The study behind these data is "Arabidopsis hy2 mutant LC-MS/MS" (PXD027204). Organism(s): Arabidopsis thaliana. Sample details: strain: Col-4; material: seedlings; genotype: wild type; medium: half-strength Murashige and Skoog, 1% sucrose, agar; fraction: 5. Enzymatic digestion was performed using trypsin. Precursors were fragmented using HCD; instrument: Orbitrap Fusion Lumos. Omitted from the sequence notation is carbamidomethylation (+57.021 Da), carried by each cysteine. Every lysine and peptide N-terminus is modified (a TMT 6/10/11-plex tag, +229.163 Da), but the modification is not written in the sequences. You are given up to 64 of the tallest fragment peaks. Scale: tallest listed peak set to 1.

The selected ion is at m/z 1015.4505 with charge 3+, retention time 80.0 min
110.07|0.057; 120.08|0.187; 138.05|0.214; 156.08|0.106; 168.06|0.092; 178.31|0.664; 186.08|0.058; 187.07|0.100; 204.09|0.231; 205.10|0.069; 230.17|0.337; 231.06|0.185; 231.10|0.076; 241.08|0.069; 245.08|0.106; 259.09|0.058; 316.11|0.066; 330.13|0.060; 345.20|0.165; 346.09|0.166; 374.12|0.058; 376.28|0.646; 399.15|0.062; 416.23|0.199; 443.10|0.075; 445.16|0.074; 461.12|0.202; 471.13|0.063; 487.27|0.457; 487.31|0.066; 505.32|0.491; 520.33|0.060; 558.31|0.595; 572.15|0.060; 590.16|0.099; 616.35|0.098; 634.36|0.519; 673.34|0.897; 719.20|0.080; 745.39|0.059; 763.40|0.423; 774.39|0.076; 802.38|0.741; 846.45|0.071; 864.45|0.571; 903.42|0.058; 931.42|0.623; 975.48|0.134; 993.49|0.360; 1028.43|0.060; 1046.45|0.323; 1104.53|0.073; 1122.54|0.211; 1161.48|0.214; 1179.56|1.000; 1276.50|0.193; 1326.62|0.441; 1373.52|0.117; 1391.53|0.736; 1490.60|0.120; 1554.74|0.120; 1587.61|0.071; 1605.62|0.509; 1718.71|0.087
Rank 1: DAAADEEDDDDVDLFGEETEEEK
Assignment confidence: 0.99
Modified residues: only the fixed ones | Chemical formula: C120[13C]8H192N26[15N]2O57 | Monoisotopic mass: 3043.3195 Da | Explained intensity: 87% | Bond coverage: 22 of 22 | Measured neutral mass: 3043.330 Da | Residues the ladder does not order: none
Fragment assignments:
mz,ion
376.28,y1
505.32,y2
634.36,y3
763.40,y4
864.45,y5
993.49,y6
1122.54,y7
1179.56,y8
1326.62,y9
1554.74,y11
345.20,b1
416.23,b2
487.27,b3
558.31,b4
673.34,b5
802.38,b6
931.42,b7
1046.45,b8
1161.48,b9
1276.50,b10
1391.53,b11
1490.60,b12
1605.62,b13
1718.71,b14
487.31,y2-H2O
616.35,y3-H2O
745.39,y4-H2O
846.45,y5-H2O
975.48,y6-H2O
1104.53,y7-H2O
1028.43,b8-H2O
1373.52,b11-H2O
1587.61,b13-H2O
774.39,a6
903.42,a7
187.07,int. AD
205.10,int. FG
231.06,int. DD
231.10,int. ET
241.08,int. EE-H2O
245.08,int. DE
259.09,int. EE
316.11,int. ADE
330.13,int. DDV
346.09,int. DDD
374.12,int. DEE
445.16,int. ADEE
461.12,int. DDDD
120.08,immonium F
230.17,cleaved tag